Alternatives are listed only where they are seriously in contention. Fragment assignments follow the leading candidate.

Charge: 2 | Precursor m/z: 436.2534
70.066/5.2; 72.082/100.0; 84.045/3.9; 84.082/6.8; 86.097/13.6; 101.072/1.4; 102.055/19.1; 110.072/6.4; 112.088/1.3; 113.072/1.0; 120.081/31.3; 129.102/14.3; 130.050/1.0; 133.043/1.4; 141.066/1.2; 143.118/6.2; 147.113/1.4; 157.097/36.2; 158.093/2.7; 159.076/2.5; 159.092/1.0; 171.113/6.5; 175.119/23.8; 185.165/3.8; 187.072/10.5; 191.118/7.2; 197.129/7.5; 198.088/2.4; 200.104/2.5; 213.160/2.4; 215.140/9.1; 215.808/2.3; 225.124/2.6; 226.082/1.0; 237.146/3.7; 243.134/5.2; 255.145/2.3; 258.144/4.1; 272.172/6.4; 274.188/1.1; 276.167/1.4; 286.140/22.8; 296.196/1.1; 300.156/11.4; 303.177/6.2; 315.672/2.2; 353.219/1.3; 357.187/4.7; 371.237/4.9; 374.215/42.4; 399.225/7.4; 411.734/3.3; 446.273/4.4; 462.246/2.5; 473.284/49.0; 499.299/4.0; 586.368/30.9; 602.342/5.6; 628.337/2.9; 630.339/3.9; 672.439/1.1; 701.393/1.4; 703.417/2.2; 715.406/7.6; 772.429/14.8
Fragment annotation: [(175.119, "y1"), (303.177, "y2"), (374.215, "y3"), (473.284, "y4"), (237.146, "y4++"), (586.368, "y5"), (715.406, "y6"), (772.429, "y7"), (157.097, "b2"), (286.140, "b3"), (399.225, "b4"), (158.093, "y1-NH3"), (357.187, "y3-NH3"), (129.102, "a2"), (258.144, "a3"), (143.118, "VA-CO internal"), (159.076, "GE-CO internal"), (171.113, "VA internal"), (185.165, "LV-CO internal"), (187.072, "GE internal"), (200.104, "AQ internal"), (213.160, "LV internal"), (215.140, "EL-CO internal"), (225.124, "EL-H2O internal"), (243.134, "EL internal"), (300.156, "GEL internal"), (72.082, "immonium V"), (84.045, "immonium E-H2O"), (86.097, "immonium L/I"), (101.072, "immonium Q"), (102.055, "immonium E"), (112.088, "immonium R-NH3")]
Leading candidate: VGELVAQR, 0.99
Mods: none | Formula: C37H66N12O12 | Calculated monoisotopic mass: 870.4923 Da | Precursor error: -0.1 ppm | Matched intensity: 79% | Cleavages seen: 7 of 7 | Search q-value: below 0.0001 | Protein match: Large ribosomal subunit protein uL18 (rplR, Q0RRQ5) | Protein positions: 56-63 | Organism: Frankia alni | Precursor neutral mass: 870.492 Da | Residues the ladder does not order: none

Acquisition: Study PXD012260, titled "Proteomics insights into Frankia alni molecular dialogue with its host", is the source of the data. The sample is from Frankia alni ACN14a. Conditions of this sample: strain: ACN14a. Digestion of the proteins employed trypsin. The instrument was Q Exactive.